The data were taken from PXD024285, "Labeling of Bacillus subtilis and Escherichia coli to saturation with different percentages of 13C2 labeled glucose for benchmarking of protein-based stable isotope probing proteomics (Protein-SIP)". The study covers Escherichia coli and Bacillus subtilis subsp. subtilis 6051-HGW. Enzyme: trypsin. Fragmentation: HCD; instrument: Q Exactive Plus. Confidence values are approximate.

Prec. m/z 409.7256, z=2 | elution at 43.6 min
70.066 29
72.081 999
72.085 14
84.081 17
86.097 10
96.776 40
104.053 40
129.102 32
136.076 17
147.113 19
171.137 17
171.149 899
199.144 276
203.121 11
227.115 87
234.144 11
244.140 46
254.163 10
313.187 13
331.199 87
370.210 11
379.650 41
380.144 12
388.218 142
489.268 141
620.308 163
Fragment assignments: 147.11 = y(1) +K | 234.14 = y(2) +S | 331.20 = y(3) +P | 388.22 = y(4) +G | 489.27 = y(5) +T | 620.31 = y(6) +M | 199.14 = b(2) +VV | 129.10 = y(1)-H2O | 313.19 = y(3)-H2O | 370.21 = y(4)-H2O | 171.15 = a(2) | 70.07 = imm. P | 72.08 = imm. V | 84.08 = imm. K-NH3 | 104.05 = imm. M
Sequences that fit: {"VVMTGPSK": "99%"}
Elemental formula: C35H63N9O11S
Bond coverage: 6 of 7
Protein's organism: Escherichia coli